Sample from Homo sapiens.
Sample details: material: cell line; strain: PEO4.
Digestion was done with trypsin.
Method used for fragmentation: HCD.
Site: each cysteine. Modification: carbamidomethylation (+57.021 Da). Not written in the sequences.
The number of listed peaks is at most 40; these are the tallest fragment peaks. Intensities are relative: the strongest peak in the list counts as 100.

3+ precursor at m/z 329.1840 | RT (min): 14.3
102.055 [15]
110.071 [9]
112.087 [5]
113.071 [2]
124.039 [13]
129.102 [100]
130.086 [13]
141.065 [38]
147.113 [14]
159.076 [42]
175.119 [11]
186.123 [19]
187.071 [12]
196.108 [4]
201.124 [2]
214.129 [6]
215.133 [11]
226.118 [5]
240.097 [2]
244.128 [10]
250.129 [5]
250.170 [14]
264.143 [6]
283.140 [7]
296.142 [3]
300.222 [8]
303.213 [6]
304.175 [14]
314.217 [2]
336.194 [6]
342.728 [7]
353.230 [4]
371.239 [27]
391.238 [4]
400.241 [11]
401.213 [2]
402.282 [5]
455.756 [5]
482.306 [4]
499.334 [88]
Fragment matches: 102.055 = imm. E, 112.087 = imm. R-17, 129.102 = y1-18, 130.086 = y1-17, 147.113 = y1, 159.076 = a2, 186.123 = GK internal, 187.071 = b2, 250.170 = y4^2+, 303.213 = y2, 314.217 = y5^2+, 342.728 = y6^2+, 353.230 = PVR internal, 391.238 = y7-18^2+, 400.241 = y7^2+, 402.282 = y3, 455.756 = y8-18^2+, 482.306 = y4-17, 499.334 = y4
First choice: GEDGKPVRK
ID confidence: 99%
Other contenders: none found
Theoretical neutral mass: 984.5352 Da
Bond coverage: 7 of 8
Species: Homo sapiens